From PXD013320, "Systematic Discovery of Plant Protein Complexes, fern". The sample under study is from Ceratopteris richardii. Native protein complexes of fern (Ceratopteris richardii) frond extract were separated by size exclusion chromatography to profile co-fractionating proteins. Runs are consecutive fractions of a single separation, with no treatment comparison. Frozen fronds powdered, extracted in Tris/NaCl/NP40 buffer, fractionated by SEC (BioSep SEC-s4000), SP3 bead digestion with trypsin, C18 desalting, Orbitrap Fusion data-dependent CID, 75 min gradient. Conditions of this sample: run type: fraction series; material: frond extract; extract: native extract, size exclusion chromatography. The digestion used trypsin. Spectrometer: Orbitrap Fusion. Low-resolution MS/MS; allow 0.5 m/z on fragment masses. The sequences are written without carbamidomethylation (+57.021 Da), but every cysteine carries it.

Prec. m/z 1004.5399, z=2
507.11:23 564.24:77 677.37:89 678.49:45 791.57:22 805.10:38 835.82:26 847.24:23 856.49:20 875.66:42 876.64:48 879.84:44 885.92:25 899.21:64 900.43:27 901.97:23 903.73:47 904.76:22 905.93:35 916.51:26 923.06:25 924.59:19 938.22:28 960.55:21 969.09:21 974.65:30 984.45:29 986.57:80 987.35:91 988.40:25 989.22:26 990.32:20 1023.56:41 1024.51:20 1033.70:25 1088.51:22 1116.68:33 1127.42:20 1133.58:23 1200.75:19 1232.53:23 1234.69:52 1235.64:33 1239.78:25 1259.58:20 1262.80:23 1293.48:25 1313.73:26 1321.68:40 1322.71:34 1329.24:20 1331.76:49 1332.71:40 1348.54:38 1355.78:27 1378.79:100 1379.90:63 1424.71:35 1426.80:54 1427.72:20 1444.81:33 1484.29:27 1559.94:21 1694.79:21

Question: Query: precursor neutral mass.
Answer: 2007.065 Da, which is the difference m/z − 1.00728 multiplied by 2.

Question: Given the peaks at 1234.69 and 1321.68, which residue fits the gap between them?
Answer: The gap is 86.99, which matches serine (S), residue mass 87.03.

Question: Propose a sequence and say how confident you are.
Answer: AATATTLGSTTELILGGAGFR
ID confidence: 99%

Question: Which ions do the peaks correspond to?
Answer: y6 (564.24) | y7 (677.37) | y9 (903.73) | y11 (1133.58) | y12 (1234.69) | y13 (1321.68) | y14 (1378.79) | y20^2 (969.09) | b14 (1331.76) | b15 (1444.81) | y19-18^2 (924.59) | b14-18 (1313.73) | b15-18 (1426.80) | y7 isotope (678.49) | y9 isotope (904.76) | y12 isotope (1235.64) | y13 isotope (1322.71) | b14 isotope (1332.71) | y14 isotope (1379.90) | b15-18 isotope (1427.72)

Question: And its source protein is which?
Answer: Chalcone-flavonone isomerase family protein (KP509_33G035400, A0A8T2QNK5), residues 29 to 49.

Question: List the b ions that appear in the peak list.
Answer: b14 and b15.